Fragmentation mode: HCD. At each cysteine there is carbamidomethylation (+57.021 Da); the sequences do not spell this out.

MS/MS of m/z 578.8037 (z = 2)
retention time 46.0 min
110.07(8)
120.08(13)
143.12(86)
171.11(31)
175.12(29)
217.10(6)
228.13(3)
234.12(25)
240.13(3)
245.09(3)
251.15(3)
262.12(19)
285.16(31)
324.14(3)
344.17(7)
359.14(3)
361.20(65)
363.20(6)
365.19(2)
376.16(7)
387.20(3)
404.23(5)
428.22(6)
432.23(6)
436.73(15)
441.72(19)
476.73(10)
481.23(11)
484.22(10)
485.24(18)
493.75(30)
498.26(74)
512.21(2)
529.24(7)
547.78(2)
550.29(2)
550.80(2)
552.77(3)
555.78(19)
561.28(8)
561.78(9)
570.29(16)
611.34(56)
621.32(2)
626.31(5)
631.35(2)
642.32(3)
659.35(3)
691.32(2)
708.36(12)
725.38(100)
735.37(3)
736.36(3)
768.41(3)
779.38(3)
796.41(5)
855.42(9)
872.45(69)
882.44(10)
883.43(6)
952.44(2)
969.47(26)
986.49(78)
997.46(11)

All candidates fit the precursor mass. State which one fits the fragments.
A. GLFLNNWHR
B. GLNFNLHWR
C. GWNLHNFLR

B fits best.

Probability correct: 99%
Fragment matches: 110.07 = imm. H; 120.08 = imm. F; 143.12 = a2; 171.11 = b2; 175.12 = y1; 228.13 = int(LN); 234.12 = int(NF-28); 251.15 = int(LH); 262.12 = int(NF); 285.16 = b3; 324.14 = int(HW); 344.17 = y2-17; 361.20 = y2; 363.20 = y5^2; 365.19 = int(NLH); 376.16 = int(NFN); 404.23 = a4; 432.23 = b4; 436.73 = y6^2; 481.23 = y3-17; 485.24 = y7-17^2; 493.75 = y7^2; 498.26 = y3; 529.24 = b5-17; 550.29 = y8^2; 550.80 = y8^2+i; 570.29 = precursor-17^2; 611.34 = y4; 631.35 = a6; 642.32 = b6-17; 659.35 = b6; 708.36 = y5-17; 725.38 = y5; 768.41 = a7; 779.38 = b7-17; 796.41 = b7; 855.42 = y6-17; 872.45 = y6; 969.47 = y7-17; 986.49 = y7